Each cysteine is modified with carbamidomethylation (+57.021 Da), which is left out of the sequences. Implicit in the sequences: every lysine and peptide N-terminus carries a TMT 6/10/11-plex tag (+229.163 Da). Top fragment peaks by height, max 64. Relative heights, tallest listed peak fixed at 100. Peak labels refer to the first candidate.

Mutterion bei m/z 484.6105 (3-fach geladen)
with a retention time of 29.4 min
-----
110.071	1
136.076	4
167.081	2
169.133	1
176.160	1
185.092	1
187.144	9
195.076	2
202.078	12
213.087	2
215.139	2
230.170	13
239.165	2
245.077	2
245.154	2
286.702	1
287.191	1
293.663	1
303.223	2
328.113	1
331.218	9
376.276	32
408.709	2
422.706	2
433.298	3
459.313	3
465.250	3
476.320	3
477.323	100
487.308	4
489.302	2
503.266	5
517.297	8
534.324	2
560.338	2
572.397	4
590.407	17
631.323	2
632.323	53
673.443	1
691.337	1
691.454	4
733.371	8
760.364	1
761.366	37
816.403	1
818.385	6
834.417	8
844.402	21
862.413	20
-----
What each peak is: 376.276 (y1), 477.323 (y2), 239.165 (y2 2+), 590.407 (y3), 691.454 (y4), 331.218 (b1), 517.297 (b2), 632.323 (b3), 761.366 (b4), 862.413 (b5), 459.313 (y2-H2O), 572.397 (y3-H2O), 286.702 (y3-H2O 2+), 287.191 (y3-NH3 2+), 673.443 (y4-H2O), 844.402 (b5-H2O), 303.223 (a1), 489.302 (a2), 733.371 (a4), 834.417 (a5), 187.144 (int(TI-CO)), 215.139 (int(TI)), 245.077 (int(DE)), 230.170 (tag ion)
Call: TWDETITK, probability 0.99
Modifications: only the fixed ones
Theoretical neutral mass: 1450.8073 Da
Error: +1.6 ppm
Intensity explained: 84%
Bond coverage: 7 of 7

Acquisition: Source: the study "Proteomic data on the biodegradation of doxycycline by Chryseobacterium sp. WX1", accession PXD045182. organism=Chryseobacterium sp. P567. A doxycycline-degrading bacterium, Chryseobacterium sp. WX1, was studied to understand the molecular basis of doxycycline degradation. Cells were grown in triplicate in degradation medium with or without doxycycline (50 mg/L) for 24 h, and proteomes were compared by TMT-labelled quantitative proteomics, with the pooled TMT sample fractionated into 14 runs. The sample: strain: WX1; material: cells; time: 24 h; medium: doxycycline degradation medium. Proteins were digested with trypsin. The mass spectrometer used was Orbitrap Exploris 480, with HCD as the fragmentation method.